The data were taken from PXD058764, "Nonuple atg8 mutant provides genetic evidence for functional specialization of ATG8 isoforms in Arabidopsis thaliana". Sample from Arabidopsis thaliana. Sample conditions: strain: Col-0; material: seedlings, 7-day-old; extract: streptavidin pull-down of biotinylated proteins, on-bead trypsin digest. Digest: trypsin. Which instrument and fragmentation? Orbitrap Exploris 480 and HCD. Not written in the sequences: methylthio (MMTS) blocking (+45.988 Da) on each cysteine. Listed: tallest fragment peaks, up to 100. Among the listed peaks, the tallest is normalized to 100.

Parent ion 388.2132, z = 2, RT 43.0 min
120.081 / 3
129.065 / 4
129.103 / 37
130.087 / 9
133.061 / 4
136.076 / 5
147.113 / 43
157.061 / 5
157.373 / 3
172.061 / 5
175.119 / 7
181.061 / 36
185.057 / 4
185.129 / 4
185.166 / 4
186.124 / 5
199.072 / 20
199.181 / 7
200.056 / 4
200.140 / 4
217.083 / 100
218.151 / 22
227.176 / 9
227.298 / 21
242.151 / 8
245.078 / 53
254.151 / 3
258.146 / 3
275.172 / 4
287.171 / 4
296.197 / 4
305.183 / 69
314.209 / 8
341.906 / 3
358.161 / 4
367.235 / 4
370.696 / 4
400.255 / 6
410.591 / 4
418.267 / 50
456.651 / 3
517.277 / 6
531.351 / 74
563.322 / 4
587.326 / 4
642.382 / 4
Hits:
#1 DELLSAK (0.70)
#2 DELISAK (0.25)
Fragment assignments (top candidate):
  129.103 y(1)-18
  130.087 y(1)-17
  147.113 y(1)
  199.181 int. LL-28
  200.140 y(2)-18
  217.083 a(2)
  218.151 y(2)
  227.176 int. LL
  245.078 b(2)
  287.171 y(3)-18
  296.197 int. LLS-18
  305.183 y(3)
  314.209 int. LLS
  358.161 b(3)
  400.255 y(4)-18
  418.267 y(4)
  531.351 y(5)
  642.382 y(6)-18